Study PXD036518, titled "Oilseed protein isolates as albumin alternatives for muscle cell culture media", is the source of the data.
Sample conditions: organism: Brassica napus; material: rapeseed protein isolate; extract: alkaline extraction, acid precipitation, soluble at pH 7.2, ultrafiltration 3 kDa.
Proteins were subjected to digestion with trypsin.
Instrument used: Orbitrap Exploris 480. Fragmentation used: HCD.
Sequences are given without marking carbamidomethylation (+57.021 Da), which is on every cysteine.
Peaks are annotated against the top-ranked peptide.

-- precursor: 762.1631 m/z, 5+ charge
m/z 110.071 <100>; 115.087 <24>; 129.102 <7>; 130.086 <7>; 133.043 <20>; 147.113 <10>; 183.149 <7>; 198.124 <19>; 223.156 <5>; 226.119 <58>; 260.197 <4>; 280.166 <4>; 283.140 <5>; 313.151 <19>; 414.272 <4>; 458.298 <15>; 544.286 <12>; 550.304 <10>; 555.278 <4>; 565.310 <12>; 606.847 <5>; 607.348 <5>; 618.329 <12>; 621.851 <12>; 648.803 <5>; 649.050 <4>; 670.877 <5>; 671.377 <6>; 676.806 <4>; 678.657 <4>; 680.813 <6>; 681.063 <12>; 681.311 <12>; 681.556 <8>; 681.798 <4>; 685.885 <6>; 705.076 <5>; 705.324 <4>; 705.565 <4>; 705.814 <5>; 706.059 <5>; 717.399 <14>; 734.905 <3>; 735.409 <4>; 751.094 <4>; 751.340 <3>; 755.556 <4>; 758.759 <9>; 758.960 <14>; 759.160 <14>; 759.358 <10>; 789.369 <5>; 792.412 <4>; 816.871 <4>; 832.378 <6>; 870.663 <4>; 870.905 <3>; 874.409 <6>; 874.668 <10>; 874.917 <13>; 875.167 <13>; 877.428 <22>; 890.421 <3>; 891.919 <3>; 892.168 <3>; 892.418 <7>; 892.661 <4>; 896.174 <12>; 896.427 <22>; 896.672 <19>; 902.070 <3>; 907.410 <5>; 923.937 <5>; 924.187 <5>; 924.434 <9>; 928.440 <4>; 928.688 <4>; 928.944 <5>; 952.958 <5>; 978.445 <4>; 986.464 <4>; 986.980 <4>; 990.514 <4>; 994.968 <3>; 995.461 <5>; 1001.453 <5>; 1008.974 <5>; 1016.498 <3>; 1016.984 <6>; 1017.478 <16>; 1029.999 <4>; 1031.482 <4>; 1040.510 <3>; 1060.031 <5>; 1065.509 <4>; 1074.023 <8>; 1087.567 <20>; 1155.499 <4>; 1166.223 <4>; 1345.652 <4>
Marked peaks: y1+ at 147.113 | y2+ at 260.197 | y4+ at 458.298 | y5+ at 618.329 | y6+ at 717.399 | y7+ at 877.428 | y8+ at 990.514 | y9+ at 1087.567 | y9++ at 544.286 | y13++ at 816.871 | y16++ at 994.968 | b2+ at 226.119 | b3+ at 313.151 | b10++ at 565.310 | b11++ at 621.851 | b12++ at 685.885 | b17++ at 1031.482 | b22+++ at 907.410 | y1-H2O+ at 129.102 | y1-NH3+ at 130.086 | y15-H2O++ at 928.944 | a2+ at 198.124 | p-NH3^5 at 758.759 | imm H at 110.071 | imm C(cam) at 133.043 | p-NH3^5 isotope at 758.960 | p-NH3^5 2nd isotope at 759.160 | p-NH3^5 3rd isotope at 759.358
Proposed sequence: PQSPQQRPPLLQQCCNELHQEEPLCVCPTLK + a sodium ion in place of a proton (+21.982 Da) (site open)
Match probability: 90%
Alternatives: none
Measured neutral mass: 3805.779 Da